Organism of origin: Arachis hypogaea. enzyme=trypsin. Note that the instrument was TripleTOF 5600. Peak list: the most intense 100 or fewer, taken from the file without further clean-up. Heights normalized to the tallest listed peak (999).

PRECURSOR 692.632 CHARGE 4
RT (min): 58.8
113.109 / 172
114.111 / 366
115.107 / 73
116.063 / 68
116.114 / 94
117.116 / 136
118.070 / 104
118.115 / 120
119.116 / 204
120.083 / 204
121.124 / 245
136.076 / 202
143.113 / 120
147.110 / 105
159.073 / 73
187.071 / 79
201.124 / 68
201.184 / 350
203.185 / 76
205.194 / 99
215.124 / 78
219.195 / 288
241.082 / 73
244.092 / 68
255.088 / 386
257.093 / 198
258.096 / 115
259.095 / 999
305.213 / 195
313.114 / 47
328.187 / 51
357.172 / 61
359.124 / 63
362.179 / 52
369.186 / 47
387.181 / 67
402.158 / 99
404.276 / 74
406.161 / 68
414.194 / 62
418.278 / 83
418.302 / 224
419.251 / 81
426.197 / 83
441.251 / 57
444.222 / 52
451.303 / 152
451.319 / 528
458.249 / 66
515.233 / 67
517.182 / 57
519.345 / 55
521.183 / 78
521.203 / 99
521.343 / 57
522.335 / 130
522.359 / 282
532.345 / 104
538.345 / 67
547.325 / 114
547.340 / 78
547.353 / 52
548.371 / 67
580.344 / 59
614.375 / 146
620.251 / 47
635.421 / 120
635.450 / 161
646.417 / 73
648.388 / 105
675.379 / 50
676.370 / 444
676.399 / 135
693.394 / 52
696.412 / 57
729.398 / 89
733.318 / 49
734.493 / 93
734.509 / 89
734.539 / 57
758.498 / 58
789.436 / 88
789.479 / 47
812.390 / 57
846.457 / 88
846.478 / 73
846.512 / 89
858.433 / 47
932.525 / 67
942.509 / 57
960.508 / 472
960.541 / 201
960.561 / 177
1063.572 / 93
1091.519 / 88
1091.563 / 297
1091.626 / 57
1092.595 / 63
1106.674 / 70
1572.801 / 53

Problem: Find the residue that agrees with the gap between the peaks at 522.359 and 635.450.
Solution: The gap comes to 113.091. The residue that fits is leucine or isoleucine (L/I), residue mass 113.084.

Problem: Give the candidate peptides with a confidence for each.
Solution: (+304.21)-LEELGNMLTGLDAGDSIVIAK(+304.21)
Match probability: 0.99

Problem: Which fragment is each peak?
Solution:
113.11 → reporter
114.11 → reporter
115.11 → reporter
116.11 → reporter
117.12 → reporter
118.12 → reporter
119.12 → reporter
244.09 → internal DAG
305.21 → tag ion
418.30 → b1
451.32 → y1
519.35 → a2
522.36 → y2
547.34 → b2
580.34 → y9-H2O(2+)
635.45 → y3
648.39 → a3
676.37 → b3
734.51 → y4
789.48 → b4
846.48 → b5
942.51 → b6-H2O
960.54 → b6
1063.57 → a7
1091.56 → b7
1106.67 → y8
1572.80 → b12-H2O

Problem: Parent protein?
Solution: phosphoenolpyruvate carboxylase (Ahy_B02g057774, A0A445ACW6), residues 78 to 98 (shared; other genes: 7).

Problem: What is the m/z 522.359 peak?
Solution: m/z 522.359 = y2; the last 2 residues (AK), charge 1+.

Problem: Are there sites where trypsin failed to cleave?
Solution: None.